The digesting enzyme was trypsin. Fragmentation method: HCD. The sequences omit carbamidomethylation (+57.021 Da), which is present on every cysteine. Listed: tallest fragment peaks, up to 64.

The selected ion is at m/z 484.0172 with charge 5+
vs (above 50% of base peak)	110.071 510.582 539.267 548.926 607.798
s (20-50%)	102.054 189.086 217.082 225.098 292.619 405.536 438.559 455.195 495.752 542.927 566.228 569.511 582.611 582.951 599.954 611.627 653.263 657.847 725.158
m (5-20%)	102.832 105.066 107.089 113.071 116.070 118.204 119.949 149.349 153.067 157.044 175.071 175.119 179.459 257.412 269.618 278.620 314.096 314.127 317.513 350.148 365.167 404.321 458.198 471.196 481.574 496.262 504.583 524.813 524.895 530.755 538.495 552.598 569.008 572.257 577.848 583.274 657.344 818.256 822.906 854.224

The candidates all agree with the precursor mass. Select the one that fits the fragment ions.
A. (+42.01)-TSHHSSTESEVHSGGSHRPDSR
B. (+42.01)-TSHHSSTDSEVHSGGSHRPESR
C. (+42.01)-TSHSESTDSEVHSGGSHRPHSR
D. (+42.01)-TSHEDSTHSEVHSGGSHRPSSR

Option C. Tally of matched b and y ions: 2 for A, 1 for B, 15 for C and 1 for D.

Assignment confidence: 0.99
Fragment matches:
102.054: imm E
110.071: imm H
116.070: a1
175.119: y1
189.086: internal ST
217.082: internal SE
225.098: internal SH
292.619: b5^2
350.148: b3-H2O
405.536: y11^3
438.559: y12^3
455.195: b4
481.574: y13^3
495.752: y9^2
496.262: y4
510.582: y14^3
530.755: y10-NH3^2
539.267: y10^2
548.926: y15^3
566.228: b5-H2O
582.611: y16^3
582.951: y16^3 M+1
607.798: y11^2
611.627: y17^3
653.263: b6-H2O
657.344: y12^2
657.847: y12^2 M+1